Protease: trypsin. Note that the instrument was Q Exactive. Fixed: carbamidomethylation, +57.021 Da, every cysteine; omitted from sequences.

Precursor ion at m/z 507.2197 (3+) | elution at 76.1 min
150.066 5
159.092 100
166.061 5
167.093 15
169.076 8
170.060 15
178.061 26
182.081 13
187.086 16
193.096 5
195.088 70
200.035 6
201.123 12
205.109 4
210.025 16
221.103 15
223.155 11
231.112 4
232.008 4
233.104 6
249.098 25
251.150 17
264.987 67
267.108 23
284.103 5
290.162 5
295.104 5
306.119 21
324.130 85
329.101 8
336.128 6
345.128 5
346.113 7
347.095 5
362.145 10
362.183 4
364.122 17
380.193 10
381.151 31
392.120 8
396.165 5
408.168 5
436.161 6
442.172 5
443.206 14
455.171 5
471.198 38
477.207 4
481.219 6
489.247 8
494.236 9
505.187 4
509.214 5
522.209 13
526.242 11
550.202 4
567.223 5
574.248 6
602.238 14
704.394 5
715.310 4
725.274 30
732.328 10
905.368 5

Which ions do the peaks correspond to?
182.08 → y1
489.25 → y4
732.33 → y6
195.09 → b2
324.13 → b3
471.20 → b4
602.24 → b5
715.31 → y6-NH3
306.12 → b3-H2O
167.09 → a2
443.21 → a4
223.16 → internal HL-CO
249.10 → internal HE-H2O
251.15 → internal HL
267.11 → internal HE
362.18 → internal EHL-H2O
380.19 → internal EHL
381.15 → internal NEH
494.24 → internal NEHL
159.09 → immonium W

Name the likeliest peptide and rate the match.
1) GHEFMWNEHLGY (firm, 99%)

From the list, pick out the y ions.
y1, y4 and y6.

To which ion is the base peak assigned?
m/z 159.092 is labelled immonium W, which refers to the immonium ion of tryptophan.

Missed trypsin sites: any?
Zero missed sites.

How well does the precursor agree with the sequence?
The expected m/z is 507.2190, making the error +1.5 ppm.